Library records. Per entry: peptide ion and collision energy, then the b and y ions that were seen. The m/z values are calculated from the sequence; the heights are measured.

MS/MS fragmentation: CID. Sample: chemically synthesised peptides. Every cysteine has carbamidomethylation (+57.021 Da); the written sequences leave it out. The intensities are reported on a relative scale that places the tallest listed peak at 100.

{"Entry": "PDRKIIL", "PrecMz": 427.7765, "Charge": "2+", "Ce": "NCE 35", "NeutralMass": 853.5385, "peak_mz": [213.087, 245.186, 305.687, 321.737, 362.229, 369.188, 497.283, 610.367, 642.466, 723.451], "height": [5, 7, 5, 14, 100, 1, 4, 13, 7, 4], "assignment": ["b(2)", "y(2)", "b(5) 2+", "y(5) 2+", "b(6) 2+", "b(3)", "b(4)", "b(5)", "y(5)", "b(6)"]}

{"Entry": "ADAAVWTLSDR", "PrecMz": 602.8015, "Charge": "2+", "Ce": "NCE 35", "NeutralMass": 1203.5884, "peak_mz": [258.108, 290.146, 329.146, 377.178, 428.214, 490.262, 509.769, 591.310, 614.293, 715.341, 777.389, 828.425, 876.457, 915.457, 947.495, 1018.532, 1030.484], "height": [7, 7, 13, 25, 44, 14, 6, 26, 12, 9, 100, 16, 23, 6, 5, 3, 1], "assignment": ["b(3)", "y(2)", "b(4)", "y(3)", "b(5)", "y(4)", "y(9) 2+", "y(5)", "b(6)", "b(7)", "y(6)", "b(8)", "y(7)", "b(9)", "y(8)", "y(9)", "b(10)"]}

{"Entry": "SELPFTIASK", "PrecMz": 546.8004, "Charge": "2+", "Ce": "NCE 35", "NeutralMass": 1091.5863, "peak_mz": [217.082, 234.145, 305.182, 330.166, 382.221, 418.266, 427.219, 438.763, 503.284, 519.314, 574.287, 666.382, 675.335, 763.435, 788.419, 859.456, 876.519, 946.488], "height": [30, 1, 3, 26, 8, 13, 1, 32, 2, 12, 1, 3, 2, 100, 2, 1, 33, 2], "assignment": ["b(2)", "y(2)", "y(3)", "b(3)", "y(7) 2+", "y(4)", "b(4)", "y(8) 2+", "y(9) 2+", "y(5)", "b(5)", "y(6)", "b(6)", "y(7)", "b(7)", "b(8)", "y(8)", "b(9)"]}

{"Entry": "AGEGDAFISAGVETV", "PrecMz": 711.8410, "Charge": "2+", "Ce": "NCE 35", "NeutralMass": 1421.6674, "peak_mz": [219.134, 348.177, 430.157, 447.245, 501.194, 504.266, 575.304, 648.262, 662.336, 761.346, 775.420, 848.378, 919.416, 922.488, 976.437, 993.525, 1075.505, 1165.573, 1204.548, 1305.596], "height": [4, 6, 3, 3, 8, 10, 12, 23, 100, 89, 25, 13, 16, 13, 4, 4, 21, 2, 16, 3], "assignment": ["y(2)", "y(3)", "b(5)", "y(4)", "b(6)", "y(5)", "y(6)", "b(7)", "y(7)", "b(8)", "y(8)", "b(9)", "b(10)", "y(9)", "b(11)", "y(10)", "b(12)", "y(12)", "b(13)", "b(14)"]}

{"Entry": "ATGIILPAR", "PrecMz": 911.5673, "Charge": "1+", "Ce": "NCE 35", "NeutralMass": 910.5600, "peak_mz": [343.209, 456.293, 569.377, 666.419, 682.461, 737.456, 739.482, 840.530], "height": [63, 100, 41, 6, 11, 5, 29, 8], "assignment": ["y(3)", "y(4)", "y(5)", "b(7)", "y(6)", "b(8)", "y(7)", "y(8)"]}

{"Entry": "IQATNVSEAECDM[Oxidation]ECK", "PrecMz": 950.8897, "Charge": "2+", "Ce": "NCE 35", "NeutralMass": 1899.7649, "peak_mz": [307.143, 313.187, 414.235, 436.186, 528.278, 583.221, 594.204, 627.346, 698.248, 714.378, 744.276, 794.800, 830.318, 843.421, 858.279, 894.348, 914.458, 987.322, 1043.500, 1058.359, 1187.401, 1203.531, 1274.433, 1318.558, 1373.502, 1465.593, 1487.545, 1588.592, 1659.630, 1754.667], "height": [1, 3, 3, 2, 3, 7, 2, 14, 9, 3, 2, 4, 11, 20, 25, 4, 14, 22, 12, 38, 15, 5, 100, 4, 16, 4, 14, 15, 20, 3], "assignment": ["y(2)", "b(3)", "b(4)", "y(3)", "b(5)", "y(4)", "y(9) 2+", "b(6)", "y(5)", "b(7)", "y(12) 2+", "y(13) 2+", "y(14) 2+", "b(8)", "y(6)", "y(15) 2+", "b(9)", "y(7)", "b(10)", "y(8)", "y(9)", "b(11)", "y(10)", "b(12)", "y(11)", "b(13)", "y(12)", "y(13)", "y(14)", "b(15)"]}

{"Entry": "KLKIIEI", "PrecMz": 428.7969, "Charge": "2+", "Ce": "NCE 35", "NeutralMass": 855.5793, "peak_mz": [132.102, 242.186, 261.145, 298.728, 363.250, 364.749, 370.281, 374.229, 483.365, 487.313, 596.449, 615.408, 725.492, 728.492], "height": [17, 7, 8, 4, 100, 4, 9, 7, 8, 3, 36, 17, 57, 41], "assignment": ["y(1)", "b(2)", "y(2)", "b(5) 2+", "b(6) 2+", "y(6) 2+", "b(3)", "y(3)", "b(4)", "y(4)", "b(5)", "y(5)", "b(6)", "y(6)"]}

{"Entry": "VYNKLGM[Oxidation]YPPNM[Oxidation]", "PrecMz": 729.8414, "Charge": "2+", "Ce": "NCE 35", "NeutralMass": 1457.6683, "peak_mz": [263.139, 280.096, 377.182, 411.713, 474.202, 505.277, 541.771, 598.776, 618.361, 637.265, 647.318, 675.382, 680.307, 784.300, 822.418, 841.322, 954.406, 985.481, 1082.534, 1179.587, 1196.544, 1293.630], "height": [6, 2, 11, 1, 100, 9, 2, 14, 7, 16, 14, 6, 9, 4, 14, 8, 19, 72, 9, 1, 6, 6], "assignment": ["b(2)", "y(2)", "b(3)", "b(7) 2+", "y(4)", "b(4)", "b(9) 2+", "y(10) 2+", "b(5)", "y(5)", "b(11) 2+", "b(6)", "y(11) 2+", "y(6)", "b(7)", "y(7)", "y(8)", "b(8)", "b(9)", "b(10)", "y(10)", "b(11)"]}

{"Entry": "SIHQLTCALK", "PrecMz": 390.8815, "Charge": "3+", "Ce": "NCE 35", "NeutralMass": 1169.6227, "peak_mz": [130.602, 147.113, 201.123, 233.624, 246.136, 260.197, 290.166, 296.660, 331.234, 338.182, 340.690, 353.202, 417.231, 420.705, 456.224, 466.241, 485.761, 491.265, 512.766, 542.303, 579.325, 592.312, 680.373], "height": [4, 7, 13, 4, 11, 9, 15, 15, 44, 6, 46, 4, 4, 6, 11, 7, 100, 94, 4, 9, 9, 39, 4], "assignment": ["y(2) 2+", "y(1)", "b(2)", "b(4) 2+", "y(4) 2+", "y(2)", "b(5) 2+", "y(5) 2+", "y(3)", "b(3)", "b(6) 2+", "y(6) 2+", "y(7) 2+", "b(7) 2+", "b(8) 2+", "b(4)", "y(8) 2+", "y(4)", "b(9) 2+", "y(9) 2+", "b(5)", "y(5)", "b(6)"]}